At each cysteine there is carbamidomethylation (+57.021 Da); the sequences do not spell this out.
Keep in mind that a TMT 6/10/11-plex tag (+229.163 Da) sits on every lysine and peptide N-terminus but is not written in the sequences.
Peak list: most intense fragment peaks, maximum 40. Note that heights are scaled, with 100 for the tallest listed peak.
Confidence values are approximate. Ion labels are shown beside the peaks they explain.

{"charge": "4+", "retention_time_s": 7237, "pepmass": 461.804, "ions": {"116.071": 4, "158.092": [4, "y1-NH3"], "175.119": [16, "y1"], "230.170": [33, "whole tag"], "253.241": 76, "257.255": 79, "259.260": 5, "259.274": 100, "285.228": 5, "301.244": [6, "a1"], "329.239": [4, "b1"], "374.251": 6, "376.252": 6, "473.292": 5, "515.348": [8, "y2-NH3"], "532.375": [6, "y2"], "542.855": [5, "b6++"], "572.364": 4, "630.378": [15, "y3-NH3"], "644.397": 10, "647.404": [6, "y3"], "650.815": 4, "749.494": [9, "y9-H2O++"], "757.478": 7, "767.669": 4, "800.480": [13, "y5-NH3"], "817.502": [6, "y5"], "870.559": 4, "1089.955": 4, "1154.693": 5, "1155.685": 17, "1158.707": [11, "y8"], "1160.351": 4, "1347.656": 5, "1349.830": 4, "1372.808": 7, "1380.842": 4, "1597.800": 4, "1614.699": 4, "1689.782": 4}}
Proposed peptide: VKDLLGLDKR
How sure: high
Modifications: only the fixed ones
Matched intensity: 27%
Bonds covered: 7 of 9
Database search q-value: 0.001
Protein: Calcyclin-binding protein (MGAL_10B089095, A0A8B6CEY4)
Residues: 27-36

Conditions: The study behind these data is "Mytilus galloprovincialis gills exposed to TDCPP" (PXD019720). Organism of origin: Mytilus galloprovincialis. Mediterranean mussels were exposed for 7 and 28 days to seawater (control), an acetone solvent control, or 10 µg/L of the flame retardant TDCPP, and their gill proteomes were compared. Gill protein pools from the six treatments were labelled with TMT 6-plex, with one pool per treatment in each of three multiplexed experiments. Each experiment was split into eight high-pH reversed-phase fractions. Conditions of this sample: run type: fraction series; material: gills; mixed conditions: control, solvent control (acetone) and TDCPP 10 µg/L at 7 and 28 days; extract: high pH reversed-phase peptide fraction; fraction: fraction 8. Protease: trypsin. Recorded on LTQ Orbitrap Elite.